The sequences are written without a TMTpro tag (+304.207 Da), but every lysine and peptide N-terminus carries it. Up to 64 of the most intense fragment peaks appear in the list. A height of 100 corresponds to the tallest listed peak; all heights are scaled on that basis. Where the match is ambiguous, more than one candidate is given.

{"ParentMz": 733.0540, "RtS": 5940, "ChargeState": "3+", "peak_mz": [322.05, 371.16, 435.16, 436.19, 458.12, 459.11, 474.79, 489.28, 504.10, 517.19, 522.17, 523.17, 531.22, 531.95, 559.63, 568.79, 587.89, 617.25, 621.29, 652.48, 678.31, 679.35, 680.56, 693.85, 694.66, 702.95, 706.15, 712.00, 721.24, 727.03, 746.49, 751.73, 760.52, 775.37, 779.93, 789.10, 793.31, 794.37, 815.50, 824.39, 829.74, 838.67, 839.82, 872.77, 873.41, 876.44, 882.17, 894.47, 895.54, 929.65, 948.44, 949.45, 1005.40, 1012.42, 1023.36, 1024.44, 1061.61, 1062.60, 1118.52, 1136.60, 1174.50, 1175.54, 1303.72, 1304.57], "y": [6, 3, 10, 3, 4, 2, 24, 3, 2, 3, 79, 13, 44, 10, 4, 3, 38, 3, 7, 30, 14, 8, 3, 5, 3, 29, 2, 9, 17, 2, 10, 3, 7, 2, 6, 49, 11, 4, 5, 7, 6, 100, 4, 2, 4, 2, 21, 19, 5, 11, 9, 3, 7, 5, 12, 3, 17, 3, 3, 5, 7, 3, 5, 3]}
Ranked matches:
1. ALQEW(ox)ILETDGVSLM(ox)R [probable]
Modified residues: oxidation on W5 and oxidation on M15; Calculated monoisotopic mass: 2196.1421 Da; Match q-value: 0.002; Protein match: DNA-directed RNA polymerase II subunit RPB1 (Polr2a, P08775); Precursor neutral mass: 2196.140 Da; Residues whose order the peaks leave open: A1-L2, M15-R16
Explained peaks:
322.05  y2
435.16  y3
436.19  y3 M+1
474.79  b5 2+
489.28  b2
522.17  y4
523.17  y4 M+1
531.22  b6 2+
568.79  y10 2+
587.89  b7 2+
617.25  b3
621.29  y5
652.48  b8 2+
678.31  y6
679.35  y6 M+1
693.85  b9-H2O 2+
702.95  b9 2+
746.49  b4
760.52  b10 2+
775.37  y7-H2O
779.93  b11-H2O 2+
789.10  b11 2+
793.31  y7
794.37  y7 M+1
838.67  b12 2+
882.17  b13 2+
894.47  y8
895.54  y8 M+1
929.65  b14-H2O 2+
948.44  b5
949.45  b5 M+1
1005.40  y9-H2O
1023.36  y9
1024.44  y9 M+1
1061.61  b6
1062.60  b6 M+1
1118.52  y10-H2O
1136.60  y10
1174.50  b7
1175.54  b7 M+1
1303.72  b8
1304.57  b8 M+1

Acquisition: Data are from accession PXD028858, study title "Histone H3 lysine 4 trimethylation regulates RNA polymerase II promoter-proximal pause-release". Source organism: Mus musculus. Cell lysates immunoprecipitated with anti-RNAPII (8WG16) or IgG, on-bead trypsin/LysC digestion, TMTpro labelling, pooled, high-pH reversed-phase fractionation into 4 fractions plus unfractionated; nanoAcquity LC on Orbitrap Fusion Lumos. Experimental condition: strain: E14 embryonic stem cells, DPY30-mAID; material: cells; extract: immunoprecipitate; mixed conditions: vehicle (DMSO) 0 h and auxin 8 h; anti-RNA polymerase II and IgG control pull-downs. Proteolytic enzyme: trypsin. Setup: Orbitrap Fusion Lumos, CID. Fragment m/z values are accurate only to about 0.5.